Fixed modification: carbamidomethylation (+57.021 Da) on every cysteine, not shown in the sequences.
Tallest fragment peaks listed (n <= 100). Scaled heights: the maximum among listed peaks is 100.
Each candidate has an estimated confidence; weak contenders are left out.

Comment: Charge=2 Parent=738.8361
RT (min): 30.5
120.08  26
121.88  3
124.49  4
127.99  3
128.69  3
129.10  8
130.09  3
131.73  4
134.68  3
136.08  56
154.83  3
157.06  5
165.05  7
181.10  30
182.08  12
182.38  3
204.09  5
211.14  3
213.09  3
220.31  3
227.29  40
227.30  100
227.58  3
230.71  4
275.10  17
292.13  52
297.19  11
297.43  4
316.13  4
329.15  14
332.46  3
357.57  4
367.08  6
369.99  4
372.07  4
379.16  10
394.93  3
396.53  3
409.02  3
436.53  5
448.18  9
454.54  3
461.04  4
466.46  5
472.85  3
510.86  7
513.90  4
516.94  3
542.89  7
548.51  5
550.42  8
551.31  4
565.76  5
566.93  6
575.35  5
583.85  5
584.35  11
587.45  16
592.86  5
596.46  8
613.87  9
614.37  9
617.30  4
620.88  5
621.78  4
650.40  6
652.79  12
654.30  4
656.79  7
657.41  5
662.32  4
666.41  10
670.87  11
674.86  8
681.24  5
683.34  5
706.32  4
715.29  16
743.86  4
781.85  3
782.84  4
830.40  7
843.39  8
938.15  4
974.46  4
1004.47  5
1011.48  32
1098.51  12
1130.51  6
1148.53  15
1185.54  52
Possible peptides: {"YQSSPAKPDSSFY": "99%"}
PTMs: none; Molecular formula: C67H93N15O23; Precursor error: +0.5 ppm; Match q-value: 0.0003; Protein match: Band 3 anion transport protein (SLC4A1, P02730); Precursor neutral mass: 1475.658 Da
Explained peaks:
imm(F): 120.08
imm(Y): 136.08
y1+: 182.08
b2-NH3+: 275.10
b2+: 292.13
int. PAK: 297.19
y2+: 329.15
b3+: 379.16
b4-H2O+: 448.18
b11-H2O++: 565.76
y6+: 715.29
y7+: 843.39
b9+: 974.46
y9+: 1011.48
y10+: 1098.51
b11-H2O+: 1130.51
b11+: 1148.53
y11+: 1185.54

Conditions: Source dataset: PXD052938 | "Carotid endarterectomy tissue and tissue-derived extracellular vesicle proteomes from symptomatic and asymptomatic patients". The biological source of the sample is Homo sapiens. Proteins were proteolysed with trypsin. Acquisition: HCD on Orbitrap Exploris 480.